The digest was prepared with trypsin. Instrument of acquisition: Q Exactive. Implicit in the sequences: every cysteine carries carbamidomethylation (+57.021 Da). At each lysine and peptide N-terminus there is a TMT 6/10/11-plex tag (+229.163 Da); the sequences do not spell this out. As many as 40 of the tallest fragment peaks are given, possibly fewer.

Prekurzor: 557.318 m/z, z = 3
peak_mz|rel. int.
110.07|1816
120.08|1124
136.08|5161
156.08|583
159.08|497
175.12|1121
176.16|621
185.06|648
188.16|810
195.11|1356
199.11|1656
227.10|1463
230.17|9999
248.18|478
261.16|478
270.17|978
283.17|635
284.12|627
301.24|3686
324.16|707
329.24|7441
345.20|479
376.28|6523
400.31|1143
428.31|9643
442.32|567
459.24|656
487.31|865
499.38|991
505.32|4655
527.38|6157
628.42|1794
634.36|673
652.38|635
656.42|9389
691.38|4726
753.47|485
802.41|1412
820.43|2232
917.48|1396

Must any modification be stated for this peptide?
None.

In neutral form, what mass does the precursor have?
Neutral mass: 1668.932 Da; formula: (m/z − 1.00728) × 3.

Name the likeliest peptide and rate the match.
VVVEPPEGEEK 0.99

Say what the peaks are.
195.11,internal PP
199.11,internal EP-CO
227.10,internal EP
230.17,whole tag
284.12,internal PEG
301.24,a1
324.16,internal EPP
329.24,b1
376.28,y1
400.31,a2
428.31,b2
459.24,y6++
487.31,y2-H2O
499.38,a3
505.32,y2
527.38,b3
628.42,a4
634.36,y3
656.42,b4
691.38,y4
753.47,b5
802.41,y5-H2O
820.43,y5
917.48,y6